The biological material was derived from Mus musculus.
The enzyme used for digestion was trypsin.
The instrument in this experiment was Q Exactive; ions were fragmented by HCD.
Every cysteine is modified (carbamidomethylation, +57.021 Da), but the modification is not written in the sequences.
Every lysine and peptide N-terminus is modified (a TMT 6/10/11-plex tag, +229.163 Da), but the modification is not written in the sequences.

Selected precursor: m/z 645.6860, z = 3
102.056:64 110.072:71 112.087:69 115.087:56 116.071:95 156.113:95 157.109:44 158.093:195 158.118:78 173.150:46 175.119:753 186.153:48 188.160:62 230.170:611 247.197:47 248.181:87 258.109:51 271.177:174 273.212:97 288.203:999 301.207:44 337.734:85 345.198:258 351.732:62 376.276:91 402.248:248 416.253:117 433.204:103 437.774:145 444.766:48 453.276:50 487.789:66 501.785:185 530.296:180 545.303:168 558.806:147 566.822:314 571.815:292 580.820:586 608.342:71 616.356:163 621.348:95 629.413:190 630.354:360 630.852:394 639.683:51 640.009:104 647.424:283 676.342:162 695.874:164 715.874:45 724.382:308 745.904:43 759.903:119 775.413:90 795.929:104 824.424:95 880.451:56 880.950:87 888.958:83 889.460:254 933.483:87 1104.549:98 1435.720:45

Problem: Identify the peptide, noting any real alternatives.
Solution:
  DKEGNGTVMGAELR | fairly confident
  DKEGNGTVMGAEIR | doubtful

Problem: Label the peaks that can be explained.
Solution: 102.056 = immonium E, 112.087 = immonium R-NH3, 157.109 = y1-H2O, 158.093 = y1-NH3, 175.119 = y1, 230.170 = tag ion, 258.109 = int. GAE, 271.177 = y2-NH3, 288.203 = y2, 345.198 = b1, 351.732 = b2²⁺, 416.253 = b3²⁺, 444.766 = b4²⁺, 501.785 = b5²⁺, 530.296 = b6²⁺, 545.303 = y5, 571.815 = b7-H2O²⁺, 580.820 = b7²⁺, 621.348 = b8-H2O²⁺, 630.354 = b8²⁺, 630.852 = b8²⁺ 13C, 639.683 = parent-H2O³⁺, 640.009 = parent-NH3³⁺, 676.342 = y6, 695.874 = b9²⁺, 715.874 = b10-NH3²⁺, 724.382 = b10²⁺, 759.903 = b11²⁺, 775.413 = y7, 795.929 = y13²⁺, 824.424 = b12²⁺, 933.483 = y9, 1104.549 = y11

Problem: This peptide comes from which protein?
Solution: Myosin light chain 3 (Myl3, P09542), residues 150 to 163 (other genes whose proteins hold it: 2).